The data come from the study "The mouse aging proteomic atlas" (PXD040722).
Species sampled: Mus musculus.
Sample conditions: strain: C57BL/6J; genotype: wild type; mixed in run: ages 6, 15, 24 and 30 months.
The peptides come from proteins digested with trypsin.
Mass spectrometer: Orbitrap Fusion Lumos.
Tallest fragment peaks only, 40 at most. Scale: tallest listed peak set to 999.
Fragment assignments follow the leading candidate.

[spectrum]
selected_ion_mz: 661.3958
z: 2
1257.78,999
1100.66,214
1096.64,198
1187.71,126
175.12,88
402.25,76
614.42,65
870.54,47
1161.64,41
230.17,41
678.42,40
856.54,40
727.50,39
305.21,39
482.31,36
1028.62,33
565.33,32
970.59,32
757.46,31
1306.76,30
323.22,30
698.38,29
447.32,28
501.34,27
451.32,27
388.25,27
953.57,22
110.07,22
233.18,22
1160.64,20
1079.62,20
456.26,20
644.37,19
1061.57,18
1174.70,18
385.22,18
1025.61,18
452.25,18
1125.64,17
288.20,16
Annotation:
- y1 +R, 175.12
- y2 +L, 288.20
- y3 +N, 402.25
- y5 +IE, 644.37
- y6 +L, 757.46
- y7 +L, 870.54
- b1 +[TMTpro]-M[Oxidation], 452.25
- b2 +L, 565.33
- b3 +L, 678.42
- y3-17, 385.22
- b2-64, 501.34
- b3-64, 614.42
- b4-64, 727.50
- b5-64, 856.54
- b6-64, 970.59
- whole tag, 305.21
Proposed peptide: [TMTpro]-M[Oxidation]LLIENLR, 0.90
Mods: a TMTpro tag on the N-terminus and oxidation on M1 | Monoisotopic mass: 1320.7760 Da | Mass error: +0.8 ppm | Bond coverage: 6 of 7 | Neutral mass: 1320.777 Da | Stretches of unproven order: I4-E5